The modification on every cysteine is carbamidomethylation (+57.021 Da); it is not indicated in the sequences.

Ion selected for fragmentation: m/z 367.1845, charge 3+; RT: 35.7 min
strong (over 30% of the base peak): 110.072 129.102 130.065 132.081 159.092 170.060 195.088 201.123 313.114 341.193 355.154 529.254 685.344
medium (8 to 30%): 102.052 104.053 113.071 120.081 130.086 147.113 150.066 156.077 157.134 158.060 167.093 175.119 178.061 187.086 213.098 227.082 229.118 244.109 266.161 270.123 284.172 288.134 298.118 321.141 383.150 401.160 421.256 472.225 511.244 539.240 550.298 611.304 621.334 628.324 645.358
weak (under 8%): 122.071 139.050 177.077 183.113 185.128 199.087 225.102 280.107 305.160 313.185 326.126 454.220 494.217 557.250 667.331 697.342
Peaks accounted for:
- y1 +K, 147.113
- y2 +H, 284.172
- y3 +G, 341.193
- y5 +GM, 529.254
- y6 +V, 628.324
- y7 +G, 685.344
- b2 +VE, 229.118
- y1-H2O, 129.102
- y1-NH3, 130.086
- y2-H2O, 266.161
- y4-H2O, 454.220
- a2, 201.123
- int MGH, 326.126
- int GMGH, 383.150
- imm M, 104.053
- imm H, 110.072
- imm W, 159.092
Putative peptide: VEWGVGMGHK, probability 99%
Calculated monoisotopic mass: 1098.5280 Da
Mass error: +3.3 ppm
Cleavages seen: 7 of 9
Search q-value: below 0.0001

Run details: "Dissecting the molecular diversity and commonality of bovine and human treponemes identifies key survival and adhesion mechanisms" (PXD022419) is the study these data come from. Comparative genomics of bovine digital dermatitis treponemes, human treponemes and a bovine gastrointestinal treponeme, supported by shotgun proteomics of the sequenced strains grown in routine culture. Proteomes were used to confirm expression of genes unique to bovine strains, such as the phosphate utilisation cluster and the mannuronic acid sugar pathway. The sample: material: cell pellet. Proteins were cut into peptides with trypsin. MS instrument: Q Exactive.